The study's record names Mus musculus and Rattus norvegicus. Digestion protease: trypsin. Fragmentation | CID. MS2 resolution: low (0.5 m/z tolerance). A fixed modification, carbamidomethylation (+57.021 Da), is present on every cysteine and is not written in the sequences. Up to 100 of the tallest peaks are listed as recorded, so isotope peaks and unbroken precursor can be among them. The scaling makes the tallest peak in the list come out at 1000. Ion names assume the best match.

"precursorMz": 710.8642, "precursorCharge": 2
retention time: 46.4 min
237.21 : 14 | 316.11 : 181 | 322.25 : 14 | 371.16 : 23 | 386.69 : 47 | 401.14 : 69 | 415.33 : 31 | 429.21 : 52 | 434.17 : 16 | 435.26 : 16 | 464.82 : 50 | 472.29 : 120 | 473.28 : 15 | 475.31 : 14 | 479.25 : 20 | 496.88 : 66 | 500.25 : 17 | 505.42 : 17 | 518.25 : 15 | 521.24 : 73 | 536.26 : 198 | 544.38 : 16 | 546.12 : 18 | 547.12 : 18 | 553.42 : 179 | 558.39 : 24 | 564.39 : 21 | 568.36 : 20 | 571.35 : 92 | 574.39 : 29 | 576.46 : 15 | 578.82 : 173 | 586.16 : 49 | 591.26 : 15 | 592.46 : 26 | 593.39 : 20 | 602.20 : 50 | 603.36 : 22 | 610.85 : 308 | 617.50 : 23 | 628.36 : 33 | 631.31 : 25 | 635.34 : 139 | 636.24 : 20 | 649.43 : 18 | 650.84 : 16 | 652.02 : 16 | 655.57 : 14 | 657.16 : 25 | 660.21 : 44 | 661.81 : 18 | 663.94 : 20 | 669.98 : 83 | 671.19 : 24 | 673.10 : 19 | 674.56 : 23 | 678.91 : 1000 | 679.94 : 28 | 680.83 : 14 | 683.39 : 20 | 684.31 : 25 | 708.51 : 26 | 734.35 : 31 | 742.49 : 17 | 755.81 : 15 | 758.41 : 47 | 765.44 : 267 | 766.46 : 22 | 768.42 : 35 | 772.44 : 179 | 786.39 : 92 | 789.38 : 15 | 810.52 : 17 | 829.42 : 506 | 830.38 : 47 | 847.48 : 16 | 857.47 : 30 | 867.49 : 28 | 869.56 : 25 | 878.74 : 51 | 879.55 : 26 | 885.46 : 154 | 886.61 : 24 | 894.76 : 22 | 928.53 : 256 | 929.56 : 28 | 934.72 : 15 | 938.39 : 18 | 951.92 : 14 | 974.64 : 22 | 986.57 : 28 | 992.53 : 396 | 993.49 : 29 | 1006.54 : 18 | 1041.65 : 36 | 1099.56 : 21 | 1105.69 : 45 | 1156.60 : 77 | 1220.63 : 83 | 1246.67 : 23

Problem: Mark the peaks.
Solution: y4 = 536.26, y5 = 635.34, y6 = 772.44, y6 2+ = 386.69, y7 = 829.42, y7 2+ = 415.33, y8 = 992.53, y8 2+ = 496.88, y9 = 1105.69, y9 2+ = 553.42, y10 = 1220.63, y10 2+ = 610.85, b3 = 316.11, b4 = 429.21, b7 = 786.39, b8 = 885.46, b9 = 986.57, b10 = 1099.56, b11 = 1246.67, b5-H2O = 574.39, b6-H2O = 631.31, b7-H2O = 768.42, b8-H2O = 867.49, a4 = 401.14, a5 = 564.39, a7 = 758.41, a8 = 857.47, y5 M+1 = 636.24, y7 M+1 = 830.38, b8 M+1 = 886.61, y8 M+1 = 993.49

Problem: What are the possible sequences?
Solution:
1) TVDIYGHVTLM[+15.9949]R (almost certain)